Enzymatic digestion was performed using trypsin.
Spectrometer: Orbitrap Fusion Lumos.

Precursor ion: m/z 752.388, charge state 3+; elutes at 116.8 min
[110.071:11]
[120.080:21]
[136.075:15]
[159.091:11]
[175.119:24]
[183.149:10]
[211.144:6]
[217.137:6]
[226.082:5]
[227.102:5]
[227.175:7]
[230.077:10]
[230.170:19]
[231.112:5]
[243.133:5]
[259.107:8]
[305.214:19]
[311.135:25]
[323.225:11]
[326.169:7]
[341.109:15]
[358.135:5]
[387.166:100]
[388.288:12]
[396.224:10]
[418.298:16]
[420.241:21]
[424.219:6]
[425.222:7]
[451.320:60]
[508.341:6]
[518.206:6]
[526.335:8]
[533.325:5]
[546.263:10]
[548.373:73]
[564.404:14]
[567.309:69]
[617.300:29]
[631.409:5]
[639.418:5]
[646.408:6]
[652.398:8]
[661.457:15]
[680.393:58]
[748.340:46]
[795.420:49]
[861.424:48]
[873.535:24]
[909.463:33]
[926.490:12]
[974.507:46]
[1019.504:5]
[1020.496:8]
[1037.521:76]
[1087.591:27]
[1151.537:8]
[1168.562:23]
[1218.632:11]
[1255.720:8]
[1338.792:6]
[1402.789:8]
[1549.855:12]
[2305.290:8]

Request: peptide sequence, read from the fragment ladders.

For the precursor at m/z 752.388 in charge state 3+, the neutral mass is 2254.142 Da.

y ladder as read from the C-terminus, with water plus a proton (19.018) as the base:
y1 175.119: +156.101 = R
y(n) 546.263: +371.144 = a stretch of undetermined residues
y(n) 617.300: +71.037 = A
y(n) 748.340: +131.040 = M
y(n) 861.424: +113.084 = L/I
y(n) 974.507: +113.083 = L/I
y(n) 1087.591: +113.084 = L/I
y(n) 1218.632: +131.041 = M
MH+ exceeds the last y ion by 1036.52, corresponding to a stretch of undetermined residues

From the N-terminus, the b series, with one proton (1.007) as its origin:
b1 420.241: +419.234 = D with the terminal +304.21
b2 567.309: +147.068 = F
b3 680.393: +113.084 = L/I
b4 795.420: +115.027 = D
b5 909.463: +114.043 = N
b6 1037.521: +128.058 = Q
b7 1168.562: +131.041 = M

Combined: (tmtpro)-DFLDNQMLLLMA{371.144}R. These steps give only the mass of each gap. Each L may be isoleucine.

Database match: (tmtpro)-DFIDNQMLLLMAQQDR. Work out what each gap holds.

371.144: QQD, 371.144 by calculation
Calculated mass 2254.141 Da; observed 2254.142 Da.

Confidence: very high, 99%
Identified fragments: 1037.521 b6+ | 567.309 b2+ | 680.393 b3+ | 795.420 b4+ | 861.424 y7+ | 748.340 y6+ | 974.507 y8+ | 909.463 b5+ | 617.300 y5+ | 1087.591 y9+ | 175.119 y1+ | 1168.562 b7+ | 120.080 imm F | 420.241 b1+ | 305.214 intact tag | 1218.632 y10+ | 230.077 internal DN | 546.263 y4+ | 1020.496 b6-NH3+ | 1151.537 b7-NH3+ | 652.398 a3+ | 227.175 internal LL | 358.135 internal DNQ | 1019.504 b6-H2O+